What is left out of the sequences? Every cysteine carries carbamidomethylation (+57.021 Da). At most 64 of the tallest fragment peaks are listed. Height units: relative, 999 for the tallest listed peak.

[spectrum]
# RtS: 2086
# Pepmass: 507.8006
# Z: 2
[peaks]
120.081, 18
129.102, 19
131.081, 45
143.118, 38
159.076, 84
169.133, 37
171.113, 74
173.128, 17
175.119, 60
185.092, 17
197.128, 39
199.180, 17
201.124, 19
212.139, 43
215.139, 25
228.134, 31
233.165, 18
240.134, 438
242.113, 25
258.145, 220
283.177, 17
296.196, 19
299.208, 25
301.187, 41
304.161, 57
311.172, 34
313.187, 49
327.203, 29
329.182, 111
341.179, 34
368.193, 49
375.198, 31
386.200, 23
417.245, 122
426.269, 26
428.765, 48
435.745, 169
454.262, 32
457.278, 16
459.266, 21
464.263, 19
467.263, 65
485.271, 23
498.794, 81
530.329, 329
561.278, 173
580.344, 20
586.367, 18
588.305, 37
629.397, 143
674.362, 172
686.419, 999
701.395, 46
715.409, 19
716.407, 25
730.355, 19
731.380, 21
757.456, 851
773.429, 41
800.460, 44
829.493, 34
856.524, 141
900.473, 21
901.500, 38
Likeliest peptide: GTVAGVILER
Reliability: 0.99
PTMs: none
Molecular formula: C44H79N13O14
Cleavages seen: 8 of 9
Precursor neutral mass: 1013.587 Da
Fragment assignments: y1 = 175.119; y2 = 304.161; y3 = 417.245; y4 = 530.329; y5 = 629.397; y6 = 686.419; y7 = 757.456; y8 = 856.524; y8^2 = 428.765; b2 = 159.076; b3 = 258.145; b4 = 329.182; b5 = 386.200; b6 = 485.271; b3-18 = 240.134; b4-18 = 311.172; b5-18 = 368.193; b6-18 = 467.263; b7-18 = 580.344; a2 = 131.081; a4 = 301.187; a6 = 457.278; precursor-18^2 = 498.794; internal VA-28 = 143.118; internal VA = 171.113; internal TV-28 = 173.128; internal TV = 201.124; internal VAG = 228.134; internal VAGV = 327.203

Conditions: Sample details: run type: standard. Method used for fragmentation: HCD. Sample: chemically synthesised peptides.